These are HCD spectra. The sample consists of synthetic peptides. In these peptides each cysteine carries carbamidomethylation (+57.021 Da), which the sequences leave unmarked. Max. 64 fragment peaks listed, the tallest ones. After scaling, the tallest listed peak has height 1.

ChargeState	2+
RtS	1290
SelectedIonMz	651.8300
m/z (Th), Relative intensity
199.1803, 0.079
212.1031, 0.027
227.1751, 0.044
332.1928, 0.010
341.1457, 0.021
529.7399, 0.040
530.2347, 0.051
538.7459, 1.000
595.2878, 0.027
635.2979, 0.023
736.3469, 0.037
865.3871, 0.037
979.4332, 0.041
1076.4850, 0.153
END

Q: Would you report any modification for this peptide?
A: No, nothing to report.

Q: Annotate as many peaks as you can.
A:
m/z 332.1928: y3 +NAK
m/z 635.2979: y6 +STD
m/z 736.3469: y7 +T
m/z 865.3871: y8 +E
m/z 979.4332: y9 +N
m/z 1076.4850: y10 +P
m/z 538.7459: y10(2+)
m/z 595.2878: y11(2+) +L
m/z 227.1751: b2 +LL
m/z 529.7399: y10-H2O(2+)
m/z 530.2347: y10-NH3(2+)
m/z 199.1803: a2
m/z 212.1031: int PN
m/z 341.1457: int PNE

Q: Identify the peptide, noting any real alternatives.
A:
1. LLPNETSTDNAK [99%]